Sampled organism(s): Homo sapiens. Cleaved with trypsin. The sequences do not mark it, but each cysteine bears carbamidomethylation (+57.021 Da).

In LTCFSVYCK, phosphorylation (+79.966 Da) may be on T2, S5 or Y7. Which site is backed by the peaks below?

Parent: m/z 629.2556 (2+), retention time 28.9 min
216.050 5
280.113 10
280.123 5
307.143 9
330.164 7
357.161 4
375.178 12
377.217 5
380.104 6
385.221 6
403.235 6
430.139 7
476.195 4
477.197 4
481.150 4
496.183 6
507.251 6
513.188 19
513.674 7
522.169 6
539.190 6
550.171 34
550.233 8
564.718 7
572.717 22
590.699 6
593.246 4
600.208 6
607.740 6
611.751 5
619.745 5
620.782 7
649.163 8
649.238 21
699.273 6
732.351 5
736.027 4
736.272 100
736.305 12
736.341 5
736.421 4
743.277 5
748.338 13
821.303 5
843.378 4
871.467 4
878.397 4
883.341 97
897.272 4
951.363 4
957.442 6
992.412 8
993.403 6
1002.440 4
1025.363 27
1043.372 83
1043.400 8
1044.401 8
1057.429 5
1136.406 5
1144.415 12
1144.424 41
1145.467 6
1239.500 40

Y7 bears the modification, and the peptide is LTCFSVY[Phospho]CK. Y7 accounts for y3+ at 550.171 and y4+ at 649.238, which S5 cannot do. Fits Y7, not T2: y5+ at 736.272, y6+ at 883.341 and y7+ at 1043.372.

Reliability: almost certain
Fragment matches: 307.143 y2+ | 357.161 b3-H2O+ | 430.139 SVY[Phospho] internal | 496.183 TCFS internal | 513.188 y7-H2O++ | 513.674 y7-NH3++ | 550.171 y3+ | 572.717 y8++ | 649.238 y4+ | 736.272 y5+ | 883.341 y6+ | 951.363 b7+ | 1025.363 y7-H2O+ | 1043.372 y7+ | 1144.424 y8+